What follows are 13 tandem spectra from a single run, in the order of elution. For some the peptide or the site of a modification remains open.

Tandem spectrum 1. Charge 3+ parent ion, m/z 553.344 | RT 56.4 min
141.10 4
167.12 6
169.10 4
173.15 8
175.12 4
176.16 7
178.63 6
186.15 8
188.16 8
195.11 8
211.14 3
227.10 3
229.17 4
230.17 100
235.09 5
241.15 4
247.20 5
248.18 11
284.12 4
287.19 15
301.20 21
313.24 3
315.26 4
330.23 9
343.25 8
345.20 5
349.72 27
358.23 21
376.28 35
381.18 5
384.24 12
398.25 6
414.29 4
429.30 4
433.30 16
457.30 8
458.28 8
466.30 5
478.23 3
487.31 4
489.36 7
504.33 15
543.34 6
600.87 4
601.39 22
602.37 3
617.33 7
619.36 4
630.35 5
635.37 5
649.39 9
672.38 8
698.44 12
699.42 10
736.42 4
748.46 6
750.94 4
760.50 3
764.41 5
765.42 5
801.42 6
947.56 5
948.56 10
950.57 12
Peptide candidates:
1) [TMT6plex]-LDSGK[TMT6plex]PPEK[TMT6plex] (65%)
Identified fragments:
mz,ion
230.17,whole tag
315.26,a1
343.25,b1
376.28,y1
458.28,b2
487.31,y2-H2O
600.87,y7++
602.37,y3
699.42,y4
Likely co-fragmented peptide: [TMT6plex]-GPPPGEPPPPAGK[TMT6plex]/3 at m/z 552.66, with b2 384.24, y2 433.30, y3 504.33, y4 601.39, b5 635.37, y5 698.44, b6 764.41

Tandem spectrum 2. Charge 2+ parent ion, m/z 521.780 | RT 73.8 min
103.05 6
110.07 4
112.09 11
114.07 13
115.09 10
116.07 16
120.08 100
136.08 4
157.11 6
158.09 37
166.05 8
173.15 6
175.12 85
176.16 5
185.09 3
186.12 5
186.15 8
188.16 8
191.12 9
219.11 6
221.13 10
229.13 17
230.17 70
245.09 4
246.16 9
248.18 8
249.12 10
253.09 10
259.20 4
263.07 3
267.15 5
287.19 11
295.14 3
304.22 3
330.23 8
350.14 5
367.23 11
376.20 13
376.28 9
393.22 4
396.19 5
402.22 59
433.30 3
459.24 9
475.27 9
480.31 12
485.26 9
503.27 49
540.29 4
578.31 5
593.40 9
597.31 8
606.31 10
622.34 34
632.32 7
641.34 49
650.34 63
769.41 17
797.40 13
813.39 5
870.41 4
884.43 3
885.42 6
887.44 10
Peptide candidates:
1) [TMT6plex]-GDTFFAR (95%)
Identified fragments:
mz,ion
112.09,immonium R-NH3
120.08,immonium F
157.11,y1-H2O
158.09,y1-NH3
175.12,y1
191.12,int. FA-CO
219.11,int. FA
221.13,int. TF-CO
229.13,y2-NH3
230.17,whole tag
246.16,y2
249.12,int. TF
259.20,a1
267.15,int. FF-CO
287.19,b1
295.14,int. FF
376.20,y3-NH3
393.22,y3
396.19,int. TFF
402.22,b2
475.27,a3
485.26,b3-H2O
503.27,b3
540.29,y4
622.34,a4
632.32,b4-H2O
641.34,y5
650.34,b4
769.41,a5
797.40,b5

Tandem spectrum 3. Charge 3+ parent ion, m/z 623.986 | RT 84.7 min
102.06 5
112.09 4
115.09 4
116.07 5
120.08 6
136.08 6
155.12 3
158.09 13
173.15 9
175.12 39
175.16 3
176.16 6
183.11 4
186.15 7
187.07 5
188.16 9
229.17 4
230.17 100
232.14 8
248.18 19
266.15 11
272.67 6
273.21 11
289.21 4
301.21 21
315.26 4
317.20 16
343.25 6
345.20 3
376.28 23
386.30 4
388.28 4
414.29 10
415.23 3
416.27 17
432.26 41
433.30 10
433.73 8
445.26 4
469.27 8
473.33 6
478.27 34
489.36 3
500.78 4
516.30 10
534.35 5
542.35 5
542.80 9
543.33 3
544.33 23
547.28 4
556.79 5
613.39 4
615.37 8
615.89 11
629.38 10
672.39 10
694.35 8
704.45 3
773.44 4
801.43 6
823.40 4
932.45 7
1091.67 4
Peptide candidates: unknown

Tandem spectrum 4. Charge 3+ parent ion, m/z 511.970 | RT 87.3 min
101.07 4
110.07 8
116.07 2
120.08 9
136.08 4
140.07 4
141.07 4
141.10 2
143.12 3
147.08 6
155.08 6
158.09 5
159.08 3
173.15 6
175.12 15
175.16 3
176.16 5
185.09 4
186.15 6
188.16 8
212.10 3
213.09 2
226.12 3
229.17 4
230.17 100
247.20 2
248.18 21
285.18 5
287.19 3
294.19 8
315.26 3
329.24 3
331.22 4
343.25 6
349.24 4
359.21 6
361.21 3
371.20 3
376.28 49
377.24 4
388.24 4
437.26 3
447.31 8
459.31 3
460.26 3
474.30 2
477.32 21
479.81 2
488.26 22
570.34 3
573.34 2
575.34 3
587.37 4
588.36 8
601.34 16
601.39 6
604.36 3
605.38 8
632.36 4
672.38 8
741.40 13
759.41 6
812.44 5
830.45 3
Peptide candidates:
1) [TMT6plex]-EEIASAVQTK[TMT6plex] (99%)
Identified fragments:
mz,ion
101.07,immonium Q
230.17,whole tag
294.19,y3-H2O++
331.22,a1
359.21,b1
376.28,y1
459.31,y2-H2O
460.26,a2
477.32,y2
488.26,b2
573.34,a3
587.37,y3-H2O
601.34,b3
605.38,y3
672.38,b4
741.40,b5-H2O
759.41,b5
812.44,b6-H2O
830.45,b6

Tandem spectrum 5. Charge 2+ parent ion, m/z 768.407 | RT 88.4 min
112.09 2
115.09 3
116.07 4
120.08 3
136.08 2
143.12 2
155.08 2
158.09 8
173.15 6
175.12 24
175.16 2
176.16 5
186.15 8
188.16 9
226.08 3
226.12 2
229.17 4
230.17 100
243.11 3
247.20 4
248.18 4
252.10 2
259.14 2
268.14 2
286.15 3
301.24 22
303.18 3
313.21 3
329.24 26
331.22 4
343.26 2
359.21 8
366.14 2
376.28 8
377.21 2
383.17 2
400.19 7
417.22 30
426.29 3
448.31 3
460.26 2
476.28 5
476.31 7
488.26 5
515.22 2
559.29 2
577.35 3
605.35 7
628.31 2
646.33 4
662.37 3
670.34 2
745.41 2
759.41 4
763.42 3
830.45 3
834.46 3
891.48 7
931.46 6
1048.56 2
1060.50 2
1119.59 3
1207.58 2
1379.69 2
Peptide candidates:
1) [TMT6plex]-EEASLATESLTR (85%)
Identified fragments:
mz,ion
112.09,immonium R-NH3
158.09,y1-NH3
175.12,y1
230.17,whole tag
259.14,y2-NH3
331.22,a1
359.21,b1
460.26,a2
476.28,y4
488.26,b2
559.29,b3
628.31,b4-H2O
646.33,b4
759.41,b5
830.45,b6
1048.56,y10

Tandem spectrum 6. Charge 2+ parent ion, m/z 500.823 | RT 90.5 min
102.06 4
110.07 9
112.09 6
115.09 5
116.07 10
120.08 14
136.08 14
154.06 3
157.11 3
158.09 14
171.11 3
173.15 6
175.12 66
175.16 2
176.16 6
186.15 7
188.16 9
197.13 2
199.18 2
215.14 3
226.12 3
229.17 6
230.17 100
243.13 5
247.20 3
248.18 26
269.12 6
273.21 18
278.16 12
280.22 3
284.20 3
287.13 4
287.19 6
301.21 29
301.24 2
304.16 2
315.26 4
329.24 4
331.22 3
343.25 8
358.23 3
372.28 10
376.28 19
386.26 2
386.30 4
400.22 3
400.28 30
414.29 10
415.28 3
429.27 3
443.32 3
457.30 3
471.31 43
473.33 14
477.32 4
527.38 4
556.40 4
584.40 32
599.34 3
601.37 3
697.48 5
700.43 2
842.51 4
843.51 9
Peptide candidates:
1) [TMT6plex]-AVALLER (75%)
Identified fragments:
mz,ion
102.06,immonium E
112.09,immonium R-NH3
157.11,y1-H2O
158.09,y1-NH3
171.11,int. VA
175.12,y1
215.14,int. LE-CO
230.17,whole tag
243.13,int. LE
273.21,a1
284.20,int. VAL
287.13,y2-NH3
301.21,b1
304.16,y2
372.28,a2
400.22,y3-NH3
400.28,b2
443.32,a3
471.31,b3
556.40,a4
584.40,b4
601.37,y5
697.48,b5
700.43,y6

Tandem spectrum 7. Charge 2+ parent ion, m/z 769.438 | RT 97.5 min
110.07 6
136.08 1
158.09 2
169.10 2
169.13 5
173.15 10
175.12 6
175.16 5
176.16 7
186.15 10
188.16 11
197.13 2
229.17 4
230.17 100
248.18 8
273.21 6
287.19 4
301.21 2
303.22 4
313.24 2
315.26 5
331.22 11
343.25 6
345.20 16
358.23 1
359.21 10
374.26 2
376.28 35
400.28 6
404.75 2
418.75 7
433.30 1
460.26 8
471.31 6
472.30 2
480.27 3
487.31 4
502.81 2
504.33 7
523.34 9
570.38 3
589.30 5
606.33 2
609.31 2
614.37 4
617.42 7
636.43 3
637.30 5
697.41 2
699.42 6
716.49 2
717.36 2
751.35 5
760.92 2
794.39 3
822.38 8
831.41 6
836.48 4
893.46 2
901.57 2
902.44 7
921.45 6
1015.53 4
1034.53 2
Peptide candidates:
1) [TMT6plex]-DYENAVIQK[TMT6plex] (95%)
Identified fragments:
mz,ion
136.08,immonium Y
230.17,whole tag
345.20,b1
376.28,y1
480.27,a2
487.31,y2-NH3
504.33,y2
609.31,a3
617.42,y3
637.30,b3
716.49,y4
751.35,b4
760.92,parent-NH3++
794.39,a5
822.38,b5
893.46,a6
901.57,y6
921.45,b6
1034.53,b7

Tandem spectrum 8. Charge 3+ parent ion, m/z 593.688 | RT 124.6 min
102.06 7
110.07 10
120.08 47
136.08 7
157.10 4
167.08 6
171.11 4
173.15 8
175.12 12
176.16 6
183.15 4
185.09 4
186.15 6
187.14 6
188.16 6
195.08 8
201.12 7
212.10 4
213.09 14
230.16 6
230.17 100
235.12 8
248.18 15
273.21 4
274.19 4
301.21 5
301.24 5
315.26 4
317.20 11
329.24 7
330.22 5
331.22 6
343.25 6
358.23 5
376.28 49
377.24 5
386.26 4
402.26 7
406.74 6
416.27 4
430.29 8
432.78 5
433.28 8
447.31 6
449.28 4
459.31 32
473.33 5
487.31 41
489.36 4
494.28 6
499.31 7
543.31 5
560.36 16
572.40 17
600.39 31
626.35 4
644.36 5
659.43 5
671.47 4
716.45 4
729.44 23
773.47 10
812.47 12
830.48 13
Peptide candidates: no peptide assigned

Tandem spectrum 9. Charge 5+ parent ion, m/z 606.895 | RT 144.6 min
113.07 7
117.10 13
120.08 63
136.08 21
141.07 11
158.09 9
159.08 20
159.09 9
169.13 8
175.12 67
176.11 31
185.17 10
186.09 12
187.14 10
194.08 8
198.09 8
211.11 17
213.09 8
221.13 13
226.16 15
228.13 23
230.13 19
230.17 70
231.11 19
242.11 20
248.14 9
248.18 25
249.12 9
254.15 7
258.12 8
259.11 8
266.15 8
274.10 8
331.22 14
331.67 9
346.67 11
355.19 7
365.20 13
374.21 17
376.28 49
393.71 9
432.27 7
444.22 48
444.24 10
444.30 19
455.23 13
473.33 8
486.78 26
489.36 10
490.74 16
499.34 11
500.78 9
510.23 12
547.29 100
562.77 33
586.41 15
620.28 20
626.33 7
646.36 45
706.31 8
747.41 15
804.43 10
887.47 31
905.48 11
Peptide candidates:
1) [TMT6plex]-TTDVTGTIIQFTGDDGSAAEM[Oxidation]VMPGDR (50%)
2) [TMT6plex]-TTDVTGTIIQFTGDDGSAAEMVM[Oxidation]PGDR (40%)
Identified fragments (first sequence):
mz,ion
120.08,immonium F
158.09,y1-NH3
175.12,y1
230.17,whole tag
274.10,int. TGD
331.22,b1
432.27,b2
444.22,y4
547.29,b3
646.36,b4
747.41,b5
804.43,b6
887.47,b7-H2O
905.48,b7

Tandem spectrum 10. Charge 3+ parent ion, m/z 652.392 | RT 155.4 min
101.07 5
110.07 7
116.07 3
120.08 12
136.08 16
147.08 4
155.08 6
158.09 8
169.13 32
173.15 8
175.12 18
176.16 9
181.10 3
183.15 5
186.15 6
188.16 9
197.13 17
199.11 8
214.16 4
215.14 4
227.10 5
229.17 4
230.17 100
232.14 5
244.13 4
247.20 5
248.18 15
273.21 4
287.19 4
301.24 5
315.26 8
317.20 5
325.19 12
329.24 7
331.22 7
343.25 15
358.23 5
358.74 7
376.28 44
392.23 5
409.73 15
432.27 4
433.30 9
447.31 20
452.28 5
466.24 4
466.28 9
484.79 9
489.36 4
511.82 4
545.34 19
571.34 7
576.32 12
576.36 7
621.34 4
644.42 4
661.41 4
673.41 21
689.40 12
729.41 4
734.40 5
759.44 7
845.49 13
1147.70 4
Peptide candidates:
1) [TMT6plex]-TSTGIVGLPVQPEAK[TMT6plex] (98%)
Identified fragments:
mz,ion
101.07,immonium Q
230.17,whole tag
325.19,int. PVQ
331.22,b1
376.28,y1
392.23,y5-H2O++
447.31,y2
576.32,b4
576.36,y3
661.41,a5
673.41,y4
689.40,b5
845.49,b7

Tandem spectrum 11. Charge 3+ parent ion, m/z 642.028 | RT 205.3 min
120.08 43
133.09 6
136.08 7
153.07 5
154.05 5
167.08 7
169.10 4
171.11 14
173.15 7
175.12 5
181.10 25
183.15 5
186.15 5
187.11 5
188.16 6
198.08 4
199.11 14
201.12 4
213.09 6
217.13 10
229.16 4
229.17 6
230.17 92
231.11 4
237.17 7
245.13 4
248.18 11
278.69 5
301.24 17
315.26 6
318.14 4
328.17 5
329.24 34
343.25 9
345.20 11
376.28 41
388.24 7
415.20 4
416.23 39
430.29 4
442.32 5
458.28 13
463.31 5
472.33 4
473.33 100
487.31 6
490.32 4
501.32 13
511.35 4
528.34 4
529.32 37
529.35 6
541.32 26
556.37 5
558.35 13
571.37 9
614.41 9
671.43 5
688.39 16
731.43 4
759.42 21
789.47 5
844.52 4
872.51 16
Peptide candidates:
1) [TMT6plex]-VPDFALPTFSM[Oxidation]PK[TMT6plex] (75%)
Identified fragments:
mz,ion
120.08,immonium F
230.17,whole tag
237.17,y2++
301.24,a1
329.24,b1
345.20,y4-H2O++
376.28,y1
473.33,y2
541.32,b3
556.37,y3-CH4SO
688.39,b4
731.43,a5
759.42,b5
844.52,a6
872.51,b6

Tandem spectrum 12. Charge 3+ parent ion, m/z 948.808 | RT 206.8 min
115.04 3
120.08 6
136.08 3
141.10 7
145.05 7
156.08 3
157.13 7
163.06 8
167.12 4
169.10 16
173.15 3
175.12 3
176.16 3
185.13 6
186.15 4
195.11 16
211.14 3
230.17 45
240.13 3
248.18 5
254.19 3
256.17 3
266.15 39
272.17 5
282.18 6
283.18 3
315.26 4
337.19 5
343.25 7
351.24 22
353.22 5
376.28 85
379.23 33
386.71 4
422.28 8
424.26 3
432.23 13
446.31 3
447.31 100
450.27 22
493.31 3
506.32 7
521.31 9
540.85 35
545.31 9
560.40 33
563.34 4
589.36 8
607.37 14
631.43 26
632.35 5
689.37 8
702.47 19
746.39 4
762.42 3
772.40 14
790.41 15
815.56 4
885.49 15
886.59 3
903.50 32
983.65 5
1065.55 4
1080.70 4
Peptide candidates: no reliable match

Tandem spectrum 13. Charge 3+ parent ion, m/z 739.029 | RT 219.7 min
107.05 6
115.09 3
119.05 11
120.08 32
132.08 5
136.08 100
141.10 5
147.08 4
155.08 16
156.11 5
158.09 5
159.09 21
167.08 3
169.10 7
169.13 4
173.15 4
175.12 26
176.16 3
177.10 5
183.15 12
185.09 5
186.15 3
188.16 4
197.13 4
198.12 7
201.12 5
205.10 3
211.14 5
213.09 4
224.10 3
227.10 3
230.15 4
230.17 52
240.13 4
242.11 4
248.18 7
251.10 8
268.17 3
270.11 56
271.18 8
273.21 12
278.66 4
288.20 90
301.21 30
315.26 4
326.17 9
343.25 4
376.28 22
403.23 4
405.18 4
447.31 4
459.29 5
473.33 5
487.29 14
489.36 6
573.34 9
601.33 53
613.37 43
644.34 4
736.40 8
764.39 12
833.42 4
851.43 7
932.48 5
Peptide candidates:
1) [TMT6plex]-AWNYSPGDYGFDPLDLR (99%)
Identified fragments:
mz,ion
120.08,immonium F
136.08,immonium Y
155.08,int. PG
158.09,y1-NH3
159.09,immonium W
167.08,int. SP-H2O
175.12,y1
177.10,int. GF-CO
183.15,int. PL-CO
185.09,int. SP
205.10,int. GF
211.14,int. PL
213.09,int. DP
224.10,int. SPG-H2O
230.17,whole tag
242.11,int. SPG
251.10,int. YS
270.11,int. PGD
271.18,y2-NH3
273.21,a1
288.20,y2
301.21,b1
326.17,int. DPL
403.23,y3
405.18,int. YSPG
459.29,a2
487.29,b2
573.34,a3
601.33,b3
613.37,y5
736.40,a4
764.39,b4
833.42,b5-H2O
851.43,b5
932.48,y8

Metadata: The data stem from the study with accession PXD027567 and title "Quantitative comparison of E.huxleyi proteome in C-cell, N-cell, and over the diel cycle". Sampled organism(s): Emiliania huxleyi. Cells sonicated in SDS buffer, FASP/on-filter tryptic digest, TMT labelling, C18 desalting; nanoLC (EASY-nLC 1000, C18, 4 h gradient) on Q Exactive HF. Digestion was done with trypsin. How were the spectra acquired? On Q Exactive HF, using HCD.